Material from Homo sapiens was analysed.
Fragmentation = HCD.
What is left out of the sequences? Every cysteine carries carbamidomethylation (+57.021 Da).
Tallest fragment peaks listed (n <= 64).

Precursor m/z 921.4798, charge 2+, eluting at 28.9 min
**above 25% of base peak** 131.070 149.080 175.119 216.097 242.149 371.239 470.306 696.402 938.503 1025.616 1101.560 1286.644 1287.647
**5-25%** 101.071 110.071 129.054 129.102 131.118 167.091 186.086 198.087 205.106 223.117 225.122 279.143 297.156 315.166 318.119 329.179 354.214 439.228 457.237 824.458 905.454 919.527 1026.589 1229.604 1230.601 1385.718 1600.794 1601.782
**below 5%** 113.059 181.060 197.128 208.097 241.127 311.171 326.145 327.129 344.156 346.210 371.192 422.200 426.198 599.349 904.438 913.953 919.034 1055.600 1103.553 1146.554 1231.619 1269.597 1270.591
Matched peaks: 371.239 = y3, 696.402 = y6, 1287.647 = y11 isotope, 1286.644 = y11, 242.149 = b2, 216.097 = internal QS, 470.306 = y4, 938.503 = y8, 1101.560 = y9, 175.119 = y1, 1385.718 = y12, 315.166 = internal SQV, 824.458 = y7, 329.179 = b3, 101.071 = Imm-Q, 225.122 = b2-NH3, 457.237 = b4, 1230.601 = y10 isotope, 1600.794 = y14, 439.228 = b4-H2O, 1229.604 = y10, 354.214 = y3-NH3, 198.087 = internal QS-H2O, 186.086 = internal GQ, 297.156 = internal SQV-H2O, 1270.591 = y11-NH3 isotope, 1269.597 = y11-NH3, 904.438 = b8, 197.128 = internal VP, 326.145 = internal QSQ-H2O, 599.349 = y5, 311.171 = b3-H2O, 344.156 = internal QSQ, 1146.554 = b10
Candidate: LQSQVGQYNQPEVPVR
Assignment confidence: 99%
Next best: -
Modifications: none | Chemical formula: C80H128N24O26 | Precursor error: +1.0 ppm | Backbone bonds with an ion: 13 of 15 | Precursor neutral mass: 1840.945 Da | Residues whose order the peaks leave open: L1-Q2, P14-V15